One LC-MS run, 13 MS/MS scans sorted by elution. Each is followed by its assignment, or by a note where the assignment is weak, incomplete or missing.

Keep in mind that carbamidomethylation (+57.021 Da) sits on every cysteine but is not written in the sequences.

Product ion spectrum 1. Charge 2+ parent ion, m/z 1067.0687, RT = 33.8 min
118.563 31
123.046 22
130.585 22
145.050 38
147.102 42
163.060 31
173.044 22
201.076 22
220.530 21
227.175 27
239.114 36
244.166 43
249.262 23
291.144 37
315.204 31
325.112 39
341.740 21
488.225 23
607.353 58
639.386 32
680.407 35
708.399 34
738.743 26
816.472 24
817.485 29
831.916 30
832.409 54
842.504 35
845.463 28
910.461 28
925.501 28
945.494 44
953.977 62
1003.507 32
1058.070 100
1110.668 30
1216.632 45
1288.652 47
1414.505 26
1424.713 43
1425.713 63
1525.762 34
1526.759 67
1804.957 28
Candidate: LIGSVHTHAYEERPGAVAPK with an M+1 precursor
ID confidence: 90%
Not ruled out: none found
Assigned peaks:
- 1058.070: precursor-NH3++
- 1526.759: y14+ isotope
- 1425.713: y13+ isotope
- 607.353: b6+
- 1216.632: y11+
- 244.166: y2+
- 1424.713: y13+
- 680.407: a7+
- 1525.762: y14+
- 708.399: b7+
- 639.386: y7+
- 315.204: y3+
- 831.916: y15++
- 845.463: b8+
- 227.175: b2+

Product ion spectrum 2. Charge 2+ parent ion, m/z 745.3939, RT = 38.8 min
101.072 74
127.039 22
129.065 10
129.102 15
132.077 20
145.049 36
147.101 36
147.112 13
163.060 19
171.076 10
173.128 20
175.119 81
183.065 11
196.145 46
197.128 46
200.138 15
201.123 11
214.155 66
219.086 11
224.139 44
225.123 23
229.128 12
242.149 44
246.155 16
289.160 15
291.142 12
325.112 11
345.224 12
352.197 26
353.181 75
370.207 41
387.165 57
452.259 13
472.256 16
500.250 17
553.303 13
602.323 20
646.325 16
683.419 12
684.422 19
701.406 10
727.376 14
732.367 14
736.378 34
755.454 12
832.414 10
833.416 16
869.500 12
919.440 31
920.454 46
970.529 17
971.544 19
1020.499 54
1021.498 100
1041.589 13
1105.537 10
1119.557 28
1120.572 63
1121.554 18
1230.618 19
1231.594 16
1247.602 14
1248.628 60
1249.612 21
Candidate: QLQVTSTEEQVAR with an M+1 precursor
ID confidence: 90%
Not ruled out: none found
Assigned peaks:
- 1021.498: y9+ isotope
- 175.119: y1+
- 353.181: b3-NH3+
- 101.072: a1+
- 214.155: a2+
- 1020.499: y9+
- 224.139: b2-H2O+
- 242.149: b2+
- 370.207: b3+
- 736.378: precursor-NH3++
- 919.440: y8+
- 1119.557: y10+
- 352.197: b3-H2O+
- 225.123: b2-NH3+
- 602.323: y5+
- 173.128: VT-CO internal
- 246.155: y2+
- 833.416: y7+ isotope
- 1247.602: y11+
- 553.303: b5-NH3+
- 345.224: y3+
- 229.128: y2-NH3+
- 201.123: VT internal
- 832.414: y7+

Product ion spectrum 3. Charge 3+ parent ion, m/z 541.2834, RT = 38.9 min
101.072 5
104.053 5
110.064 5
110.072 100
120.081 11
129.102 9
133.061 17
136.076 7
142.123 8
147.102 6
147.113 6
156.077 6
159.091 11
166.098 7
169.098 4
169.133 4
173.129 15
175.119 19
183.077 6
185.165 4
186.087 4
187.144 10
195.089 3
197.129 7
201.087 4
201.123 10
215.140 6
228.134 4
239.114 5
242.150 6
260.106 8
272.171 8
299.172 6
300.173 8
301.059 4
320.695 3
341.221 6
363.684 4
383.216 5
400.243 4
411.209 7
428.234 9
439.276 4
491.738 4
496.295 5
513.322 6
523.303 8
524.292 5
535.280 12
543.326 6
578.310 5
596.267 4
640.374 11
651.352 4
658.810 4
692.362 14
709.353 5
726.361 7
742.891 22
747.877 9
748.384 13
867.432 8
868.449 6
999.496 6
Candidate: HTVERPMMPPGTIR
ID confidence: 99%
Not ruled out: none found
Assigned peaks:
- 110.072: immonium H
- 742.891: y13++
- 175.119: y1+
- 173.129: TV-CO internal
- 692.362: y12++
- 535.280: precursor-H2O+++
- 640.374: y6+
- 201.123: TV internal
- 187.144: TI-CO internal
- 272.171: y5++
- 197.129: TI-H2O internal
- 543.326: y5+
- 215.140: TI internal
- 999.496: y9+
- 239.114: b2+
- 104.053: immonium M
- 578.310: y10++
- 658.810: b12-H2O++
- 491.738: b8++
- 320.695: y6++

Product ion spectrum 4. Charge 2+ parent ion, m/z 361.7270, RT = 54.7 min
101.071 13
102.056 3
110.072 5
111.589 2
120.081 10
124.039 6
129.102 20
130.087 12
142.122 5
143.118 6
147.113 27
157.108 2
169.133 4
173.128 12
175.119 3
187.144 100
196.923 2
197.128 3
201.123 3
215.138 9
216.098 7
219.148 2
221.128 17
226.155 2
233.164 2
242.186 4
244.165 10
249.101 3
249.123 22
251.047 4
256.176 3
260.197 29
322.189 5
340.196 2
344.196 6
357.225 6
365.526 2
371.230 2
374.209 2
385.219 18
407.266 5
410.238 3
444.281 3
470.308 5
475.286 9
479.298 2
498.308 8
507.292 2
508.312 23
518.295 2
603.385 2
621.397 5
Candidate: unknown

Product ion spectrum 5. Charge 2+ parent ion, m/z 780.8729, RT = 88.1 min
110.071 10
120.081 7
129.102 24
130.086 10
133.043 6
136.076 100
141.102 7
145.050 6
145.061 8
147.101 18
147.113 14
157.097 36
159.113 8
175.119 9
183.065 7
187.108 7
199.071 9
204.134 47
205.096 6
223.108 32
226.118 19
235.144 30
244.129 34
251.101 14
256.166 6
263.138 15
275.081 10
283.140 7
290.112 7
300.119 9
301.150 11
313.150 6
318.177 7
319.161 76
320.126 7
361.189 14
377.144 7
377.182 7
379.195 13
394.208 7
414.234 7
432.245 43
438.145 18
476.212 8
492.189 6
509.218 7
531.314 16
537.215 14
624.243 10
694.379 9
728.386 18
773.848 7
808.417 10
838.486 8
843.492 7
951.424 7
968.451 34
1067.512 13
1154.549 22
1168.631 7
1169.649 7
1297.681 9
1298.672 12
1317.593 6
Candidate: VGSYSVCNYVLN(+0.98)GK
ID confidence: 98%
Not ruled out: none found
Assigned peaks:
- 136.076: immonium Y
- 319.161: y3+
- 204.134: y2+
- 432.245: y4+
- 157.097: b2+
- 244.129: b3+
- 968.451: y8+
- 223.108: SY-CO internal
- 235.144: YV-CO internal
- 129.102: a2+
- 1154.549: y10+
- 226.118: b3-H2O+
- 438.145: CNY internal
- 531.314: y5+
- 263.138: YV internal
- 251.101: SY internal
- 147.113: y1+
- 537.215: VCNY internal
- 1067.512: y9+
- 301.150: y3-H2O+
- 808.417: y7+
- 275.081: CN internal
- 130.086: y1-NH3+
- 694.379: y6+
- 145.061: GS internal
- 476.212: b5-H2O+
- 187.108: y2-NH3+
- 414.234: y4-H2O+
- 377.182: NYV internal
- 951.424: y8-NH3+
- 133.043: immonium C(cam)

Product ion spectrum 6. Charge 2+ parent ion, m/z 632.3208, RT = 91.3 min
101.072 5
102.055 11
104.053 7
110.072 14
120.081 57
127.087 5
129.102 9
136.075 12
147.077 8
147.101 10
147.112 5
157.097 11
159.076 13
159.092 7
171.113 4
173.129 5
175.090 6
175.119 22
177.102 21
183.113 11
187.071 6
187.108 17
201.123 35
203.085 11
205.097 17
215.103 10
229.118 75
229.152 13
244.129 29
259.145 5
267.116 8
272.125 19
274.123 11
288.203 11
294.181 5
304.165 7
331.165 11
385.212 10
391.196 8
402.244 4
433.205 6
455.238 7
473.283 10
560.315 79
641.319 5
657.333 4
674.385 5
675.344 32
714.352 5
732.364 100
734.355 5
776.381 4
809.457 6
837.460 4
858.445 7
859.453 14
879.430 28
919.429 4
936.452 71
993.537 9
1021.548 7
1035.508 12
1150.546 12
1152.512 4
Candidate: IDVGFGN(+0.98)SANLR
ID confidence: 99%
Not ruled out: none found
Assigned peaks:
- 732.364: y7+
- 560.315: y5+
- 229.118: b2+
- 936.452: y9+
- 120.081: immonium F
- 201.123: a2+
- 675.344: y6+
- 879.430: y8+
- 175.119: y1+
- 177.102: GF-CO internal
- 272.125: DVG internal
- 205.097: GF internal
- 187.108: DV-CO internal
- 159.076: SA internal
- 1150.546: y11+
- 1035.508: y10+
- 288.203: y2+
- 157.097: VG internal
- 473.283: y4+
- 385.212: b4+
- 215.103: DV internal
- 129.102: VG-CO internal
- 304.165: VGF internal
- 714.352: y7-H2O+
- 402.244: y3+
- 919.429: y9-NH3+
- 657.333: y6-H2O+

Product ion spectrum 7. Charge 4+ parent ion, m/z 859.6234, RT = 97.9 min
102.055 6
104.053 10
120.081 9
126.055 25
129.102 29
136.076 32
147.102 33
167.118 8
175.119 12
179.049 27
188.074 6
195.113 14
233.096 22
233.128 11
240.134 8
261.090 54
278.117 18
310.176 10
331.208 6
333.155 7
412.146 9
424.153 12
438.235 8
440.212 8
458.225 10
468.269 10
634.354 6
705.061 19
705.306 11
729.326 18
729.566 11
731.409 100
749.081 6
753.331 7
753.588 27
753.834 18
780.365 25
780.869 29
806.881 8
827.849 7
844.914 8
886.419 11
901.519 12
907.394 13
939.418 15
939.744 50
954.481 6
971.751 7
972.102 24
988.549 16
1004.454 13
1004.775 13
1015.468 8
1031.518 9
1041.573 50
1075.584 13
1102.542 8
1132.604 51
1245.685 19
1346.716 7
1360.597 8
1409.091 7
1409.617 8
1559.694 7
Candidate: MEYPPPPMGEDDEEEKPGDKFEGTMEHGVR with an M+2 precursor
ID confidence: 90%
Not ruled out: none found
Assigned peaks:
- 261.090: b2+
- 939.744: y25+++ isotope
- 136.076: immonium Y
- 780.869: y14++ isotope
- 753.588: y27++++ isotope
- 780.365: y14++
- 233.096: a2+
- 753.834: y27++++ 2nd isotope
- 939.418: y25+++
- 424.153: b3+
- 175.119: y1+
- 886.419: y8+
- 468.269: y4+
- 104.053: immonium M
- 120.081: immonium F
- 1015.468: y9+
- 971.751: y26+++
- 753.331: y27++++
- 331.208: y3+
- 102.055: immonium E

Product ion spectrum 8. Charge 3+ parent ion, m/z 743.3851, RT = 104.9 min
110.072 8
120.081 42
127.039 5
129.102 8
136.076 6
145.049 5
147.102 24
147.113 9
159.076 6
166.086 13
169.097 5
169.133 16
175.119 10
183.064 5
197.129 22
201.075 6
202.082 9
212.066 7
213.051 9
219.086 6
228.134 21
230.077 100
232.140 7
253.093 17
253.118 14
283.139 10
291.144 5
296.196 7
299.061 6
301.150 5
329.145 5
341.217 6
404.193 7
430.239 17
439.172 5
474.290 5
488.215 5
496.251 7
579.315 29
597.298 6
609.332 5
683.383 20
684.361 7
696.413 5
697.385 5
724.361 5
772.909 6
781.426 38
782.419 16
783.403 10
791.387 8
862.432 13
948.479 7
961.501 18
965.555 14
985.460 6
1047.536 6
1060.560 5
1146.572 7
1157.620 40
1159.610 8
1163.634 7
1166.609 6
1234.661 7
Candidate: SGFGMSVPANLNSPGKPGVPASR with an M+1 precursor
ID confidence: 90%
Not ruled out: none found
Assigned peaks:
- 120.081: immonium F
- 781.426: y16++
- 683.383: y7+
- 430.239: y4+
- 965.555: y10+
- 175.119: y1+
- 283.139: PAN internal
- 1166.609: y12+
- 597.298: PANLNS internal
- 772.909: y16-NH3++
- 697.385: y14++

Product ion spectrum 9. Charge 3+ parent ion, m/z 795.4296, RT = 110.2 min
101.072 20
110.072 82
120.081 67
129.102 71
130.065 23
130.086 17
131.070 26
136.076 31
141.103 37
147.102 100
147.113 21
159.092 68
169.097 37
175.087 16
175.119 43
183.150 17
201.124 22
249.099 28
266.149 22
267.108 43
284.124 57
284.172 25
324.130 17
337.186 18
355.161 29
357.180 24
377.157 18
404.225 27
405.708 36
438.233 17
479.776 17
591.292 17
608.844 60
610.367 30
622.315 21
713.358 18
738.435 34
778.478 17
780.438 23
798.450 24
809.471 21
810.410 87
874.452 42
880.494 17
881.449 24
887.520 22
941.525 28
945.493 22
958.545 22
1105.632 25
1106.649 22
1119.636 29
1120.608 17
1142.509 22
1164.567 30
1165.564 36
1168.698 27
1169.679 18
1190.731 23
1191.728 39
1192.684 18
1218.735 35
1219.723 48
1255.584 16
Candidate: RLGAELGTPPLLPADAPPPDSAAR with an M+2 precursor
ID confidence: 90%
Not ruled out: none found
Assigned peaks:
- 810.410: y8+
- 175.119: y1+
- 1165.564: y12+ isotope
- 405.708: y8++
- 1164.567: y12+
- 404.225: y4+
- 1105.632: b11+
- 881.449: y9+
- 357.180: y7++
- 798.450: b8+
- 780.438: b8-H2O+
- 713.358: y7+

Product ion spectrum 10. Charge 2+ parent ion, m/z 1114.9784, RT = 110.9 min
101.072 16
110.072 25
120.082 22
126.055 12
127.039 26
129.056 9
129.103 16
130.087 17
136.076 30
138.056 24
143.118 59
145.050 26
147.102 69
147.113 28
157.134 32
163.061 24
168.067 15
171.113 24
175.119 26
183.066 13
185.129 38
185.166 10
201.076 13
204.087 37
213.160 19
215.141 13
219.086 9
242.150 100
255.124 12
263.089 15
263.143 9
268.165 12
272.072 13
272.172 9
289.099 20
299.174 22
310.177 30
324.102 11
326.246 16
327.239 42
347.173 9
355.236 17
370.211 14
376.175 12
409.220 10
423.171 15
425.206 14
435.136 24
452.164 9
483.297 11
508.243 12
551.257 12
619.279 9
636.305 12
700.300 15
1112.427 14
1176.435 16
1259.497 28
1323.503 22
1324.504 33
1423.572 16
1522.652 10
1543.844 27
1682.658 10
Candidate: ALGIQCYVFNCSDQM(+15.99)DYK with an M+1 precursor
ID confidence: 99%
Not ruled out: none found
Assigned peaks:
- 242.150: b3+
- 327.239: a4+
- 185.129: b2+
- 1324.504: y10+ isotope
- 157.134: a2+
- 136.076: immonium Y
- 310.177: y2+
- 147.113: y1+
- 1259.497: y10-CH4SO+
- 299.174: GIQ internal
- 1323.503: y10+
- 120.082: immonium F
- 130.087: y1-NH3+
- 355.236: b4+
- 1176.435: y9+
- 101.072: immonium Q
- 129.103: y1-H2O+
- 423.171: CYV internal
- 700.300: y5+
- 425.206: y3+
- 636.305: y5-CH4SO+
- 508.243: y4-CH4SO+
- 483.297: b5+
- 452.164: QCY internal

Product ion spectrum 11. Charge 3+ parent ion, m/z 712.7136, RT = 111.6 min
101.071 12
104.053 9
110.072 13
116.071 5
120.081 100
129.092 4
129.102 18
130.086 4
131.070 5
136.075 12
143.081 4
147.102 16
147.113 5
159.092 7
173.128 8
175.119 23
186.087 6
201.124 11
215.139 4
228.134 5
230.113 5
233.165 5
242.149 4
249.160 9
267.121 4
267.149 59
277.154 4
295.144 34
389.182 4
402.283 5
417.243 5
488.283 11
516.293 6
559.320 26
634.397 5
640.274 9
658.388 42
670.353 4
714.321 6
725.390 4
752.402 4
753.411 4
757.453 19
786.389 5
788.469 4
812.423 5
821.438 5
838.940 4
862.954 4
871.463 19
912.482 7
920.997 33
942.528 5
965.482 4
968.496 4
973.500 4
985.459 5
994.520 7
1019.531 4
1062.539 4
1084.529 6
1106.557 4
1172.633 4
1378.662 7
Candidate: FFVTTRPDAASGQVVAALER with an M+1 precursor
ID confidence: 99%
Not ruled out: none found
Assigned peaks:
- 120.081: immonium F
- 267.149: a2+
- 658.388: y6+
- 295.144: b2+
- 920.997: y18++
- 559.320: y5+
- 175.119: y1+
- 871.463: y17++
- 757.453: y7+
- 101.071: immonium Q
- 488.283: y4+
- 201.124: VT internal
- 173.128: VT-CO internal
- 912.482: y18-NH3++
- 994.520: y19++
- 1378.662: b13+
- 186.087: GQ internal
- 230.113: AAS internal
- 417.243: y3+
- 942.528: y9+
- 228.134: QV internal
- 812.423: y16-NH3++
- 753.411: b6+ isotope
- 752.402: b6+
- 143.081: AA internal
- 862.954: y17-NH3++
- 1106.557: b10+
- 242.149: VAA internal

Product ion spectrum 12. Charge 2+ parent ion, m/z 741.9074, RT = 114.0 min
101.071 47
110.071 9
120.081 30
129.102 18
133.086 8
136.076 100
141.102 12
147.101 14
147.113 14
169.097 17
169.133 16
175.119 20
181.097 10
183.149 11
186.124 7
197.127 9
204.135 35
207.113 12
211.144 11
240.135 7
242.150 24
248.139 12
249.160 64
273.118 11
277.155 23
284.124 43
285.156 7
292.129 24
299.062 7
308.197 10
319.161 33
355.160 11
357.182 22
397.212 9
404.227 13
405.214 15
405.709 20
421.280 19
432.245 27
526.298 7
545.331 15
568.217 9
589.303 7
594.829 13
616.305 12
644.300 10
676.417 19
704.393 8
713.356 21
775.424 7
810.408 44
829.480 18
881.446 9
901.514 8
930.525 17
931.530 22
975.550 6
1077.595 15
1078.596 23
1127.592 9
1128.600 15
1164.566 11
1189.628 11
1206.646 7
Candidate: LYQFTGNLLLDGK with an M+1 precursor
ID confidence: 99%
Not ruled out: none found
Assigned peaks:
- 136.076: immonium Y
- 249.160: a2+
- 101.071: immonium Q
- 204.135: y2+
- 319.161: y3+
- 120.081: immonium F
- 432.245: y4+
- 1078.596: y10+ isotope
- 277.155: b2+
- 931.530: y9+ isotope
- 129.102: y1-H2O+
- 829.480: y8+
- 930.525: y9+
- 405.214: b3+
- 545.331: y5+
- 1077.595: y10+
- 147.113: y1+
- 273.118: TGN internal
- 186.124: y2-H2O+
- 285.156: GNL internal

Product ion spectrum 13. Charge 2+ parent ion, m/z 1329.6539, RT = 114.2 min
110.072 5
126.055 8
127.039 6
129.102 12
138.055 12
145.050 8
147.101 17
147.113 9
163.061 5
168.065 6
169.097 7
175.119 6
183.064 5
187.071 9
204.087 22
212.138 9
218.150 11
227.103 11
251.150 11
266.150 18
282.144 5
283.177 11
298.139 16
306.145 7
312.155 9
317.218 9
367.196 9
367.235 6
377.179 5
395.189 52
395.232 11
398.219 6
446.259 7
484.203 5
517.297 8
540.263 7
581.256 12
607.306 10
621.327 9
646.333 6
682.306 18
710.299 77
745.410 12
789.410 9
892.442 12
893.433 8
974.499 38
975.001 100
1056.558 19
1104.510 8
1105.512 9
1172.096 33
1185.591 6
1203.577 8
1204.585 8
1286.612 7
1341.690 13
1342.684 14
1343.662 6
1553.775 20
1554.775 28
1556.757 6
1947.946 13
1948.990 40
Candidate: GEEPPAEPPSLPDGVEPVDVEAEVAK with an M+1 precursor
ID confidence: 99%
Not ruled out: none found
Assigned peaks:
- 975.001: y19++ isotope
- 710.299: b7+
- 395.189: EPPA internal
- 974.499: y19++
- 1554.775: y15+ isotope
- 1553.775: y15+
- 1056.558: y10+
- 682.306: a7+
- 266.150: PPA internal
- 298.139: PAE internal
- 1342.684: y13+ isotope
- 1341.690: y13+
- 581.256: b6+
- 129.102: y1-H2O+
- 745.410: y7+
- 395.232: PPSL internal
- 218.150: y2+
- 607.306: PPSLPD internal
- 187.071: b2+
- 317.218: y3+
- 147.113: y1+
- 312.155: PVD internal
- 1105.512: b11+ isotope
- 1104.510: b11+
- 517.297: y5+
- 540.263: PVDVE internal
- 446.259: y4+
- 1185.591: y11+
- 282.144: PPS internal

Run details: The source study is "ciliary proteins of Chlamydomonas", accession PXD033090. Biological source: Chlamydomonas reinhardtii. Conditions of this sample: strain: 21gr (CC-1690, mt+); genotype: wild type; material: cilia. Protein digestion was performed with trypsin. Peptides were fragmented with HCD and the spectra were recorded on Q Exactive HF.